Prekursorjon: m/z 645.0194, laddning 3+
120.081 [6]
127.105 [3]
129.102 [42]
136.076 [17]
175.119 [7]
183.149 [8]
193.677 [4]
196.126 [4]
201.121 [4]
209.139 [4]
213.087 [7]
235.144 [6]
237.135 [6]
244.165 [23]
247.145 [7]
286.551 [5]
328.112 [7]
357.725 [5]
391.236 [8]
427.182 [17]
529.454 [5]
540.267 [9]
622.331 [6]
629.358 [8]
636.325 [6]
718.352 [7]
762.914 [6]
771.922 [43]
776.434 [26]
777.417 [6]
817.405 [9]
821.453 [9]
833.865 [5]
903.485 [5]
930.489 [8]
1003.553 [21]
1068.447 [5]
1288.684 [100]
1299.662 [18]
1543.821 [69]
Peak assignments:
244.165,y2 +PK
629.358,y5 +KQE
776.434,y6 +F
1003.553,y8 +QV
771.922,y13++
821.453,y14++ +V
391.236,b3 +KYV
718.352,b6 +PDD
817.405,b7 +V
930.489,b8 +L
129.102,y1-H2O
762.914,y13-H2O++
1543.821,b13-NH3
213.087,int. PD
247.145,int. VF
328.112,int. PDD
427.182,int. VPDD
540.267,int. PDDVL
120.081,imm F
136.076,imm Y
Possible sequences:
1. KYVPDDVLQVFKQEPK, probability 0.99
PTMs: none | Formula: C90H141N21O26 | Calculated mass: 1932.0357 Da | Error: +0.4 ppm | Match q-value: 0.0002 | Organism: Trichoplusia ni | Observed mass: 1932.036 Da | Order taken from the database: K1-Y2, P4-D6, Q9-V10, K12-E14, P15-K16

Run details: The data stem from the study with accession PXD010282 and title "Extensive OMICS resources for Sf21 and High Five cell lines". The study's record names Spodoptera frugiperda and Trichoplusia ni. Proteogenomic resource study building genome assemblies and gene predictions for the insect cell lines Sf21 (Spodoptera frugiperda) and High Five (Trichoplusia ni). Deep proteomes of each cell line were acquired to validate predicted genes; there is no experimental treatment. The sample: strain: High Five; material: cells; extract: tryptic peptides, high pH reversed-phase prefractionated; method: MaxQuant Andromeda peak list, HCD FTMS. The digest was prepared with trypsin. Peaks come from MaxQuant's processed lists, in which most multiply charged fragments are given as 1+.